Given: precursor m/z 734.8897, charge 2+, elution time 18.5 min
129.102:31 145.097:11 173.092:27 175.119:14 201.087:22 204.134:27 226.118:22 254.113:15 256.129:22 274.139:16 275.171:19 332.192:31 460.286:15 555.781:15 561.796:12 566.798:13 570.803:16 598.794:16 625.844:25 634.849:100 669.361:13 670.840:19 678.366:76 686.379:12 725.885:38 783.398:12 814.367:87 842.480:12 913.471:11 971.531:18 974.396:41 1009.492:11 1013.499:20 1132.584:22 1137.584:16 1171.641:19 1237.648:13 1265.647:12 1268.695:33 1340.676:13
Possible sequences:
  [Acetyl]-ASPSLERPEKGAGK [99%]
Monoisotopic mass: 1467.7682 Da
Error: -2.3 ppm
Matched intensity: 60%
Bond coverage: 10 of 13
Observed mass: 1467.765 Da
Residues the ladder does not order: S4-L5, P8-E9, G13-K14
Fragment annotation:
129.102 31 y1-H2O
145.097 11 ?
173.092 27 a2
175.119 14 ?
201.087 22 b2
204.134 27 y2
226.118 22 ?
254.113 15 ?
256.129 22 ?
274.139 16 ?
275.171 19 y3
332.192 31 y4
460.286 15 y5
555.781 15 ?
561.796 12 ?
566.798 13 ?
570.803 16 ?
598.794 16 ?
625.844 25 y12-H2O++
634.849 100 y12++
669.361 13 y7-NH3
670.840 19 ?
678.366 76 y13++
686.379 12 y7
725.885 38 p-H2O++
783.398 12 b7
814.367 87 ?
842.480 12 y8
913.471 11 ?
971.531 18 y9
974.396 41 ?
1009.492 11 b9
1013.499 20 ?
1132.584 22 ?
1137.584 16 b10
1171.641 19 y11
1237.648 13 a12
1265.647 12 b12
1268.695 33 y12
1340.676 13 ?

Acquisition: The sample comes from Homo sapiens. Experimental condition: clinical group: histologically normal; time: fetal; material: testis; extract: basic reversed-phase peptide fractionation; method: basic reversed-phase fractionation, LTQ Orbitrap Elite; fraction: 07. Protease used: trypsin. Fragmentation by HCD.